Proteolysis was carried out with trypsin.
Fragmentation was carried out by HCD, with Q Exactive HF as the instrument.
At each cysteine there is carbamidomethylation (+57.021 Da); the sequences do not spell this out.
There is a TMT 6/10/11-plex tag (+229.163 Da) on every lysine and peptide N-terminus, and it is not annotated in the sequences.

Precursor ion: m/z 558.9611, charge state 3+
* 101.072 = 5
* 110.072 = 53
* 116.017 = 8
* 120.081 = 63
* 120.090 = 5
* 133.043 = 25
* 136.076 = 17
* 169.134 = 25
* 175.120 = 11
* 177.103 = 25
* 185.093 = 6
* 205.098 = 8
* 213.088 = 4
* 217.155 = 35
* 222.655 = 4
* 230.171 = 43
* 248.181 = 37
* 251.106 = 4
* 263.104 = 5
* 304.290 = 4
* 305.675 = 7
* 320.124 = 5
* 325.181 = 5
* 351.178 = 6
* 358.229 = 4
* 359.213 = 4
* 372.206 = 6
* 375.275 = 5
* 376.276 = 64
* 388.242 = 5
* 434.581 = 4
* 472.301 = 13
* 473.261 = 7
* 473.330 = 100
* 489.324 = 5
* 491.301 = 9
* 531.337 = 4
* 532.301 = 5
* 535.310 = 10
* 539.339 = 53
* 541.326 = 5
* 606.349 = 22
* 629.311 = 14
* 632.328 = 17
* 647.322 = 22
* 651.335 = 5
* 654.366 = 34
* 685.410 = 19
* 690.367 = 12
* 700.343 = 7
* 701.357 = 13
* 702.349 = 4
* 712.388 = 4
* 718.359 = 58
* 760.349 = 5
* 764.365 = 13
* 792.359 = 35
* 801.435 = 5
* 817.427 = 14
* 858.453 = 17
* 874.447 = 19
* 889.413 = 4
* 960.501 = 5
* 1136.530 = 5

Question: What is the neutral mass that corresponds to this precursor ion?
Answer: (m/z − 1.00728) × 3 = 1673.861 Da.

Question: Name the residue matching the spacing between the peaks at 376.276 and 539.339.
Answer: The interval measures 163.063 and matches tyrosine (Y), residue mass 163.063.

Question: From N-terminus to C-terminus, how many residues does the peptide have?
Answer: 11 residues long.

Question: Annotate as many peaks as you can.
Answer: 101.072 = immonium Q, 120.081 = immonium F, 136.076 = immonium Y, 230.171 = intact tag, 320.124 = int(GFD), 358.229 = b1, 376.276 = y1, 473.261 = b2, 539.339 = y2, 629.311 = b4-H2O, 647.322 = b4, 654.366 = y3, 690.367 = a5, 700.343 = b5-H2O, 718.359 = b5, 801.435 = y4, 817.427 = b6, 858.453 = y5, 874.447 = b7

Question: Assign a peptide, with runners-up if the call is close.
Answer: QDSSAVGFDYK
Confidence: 90%

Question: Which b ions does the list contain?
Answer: b1, b2, b4, b5, b6 and b7.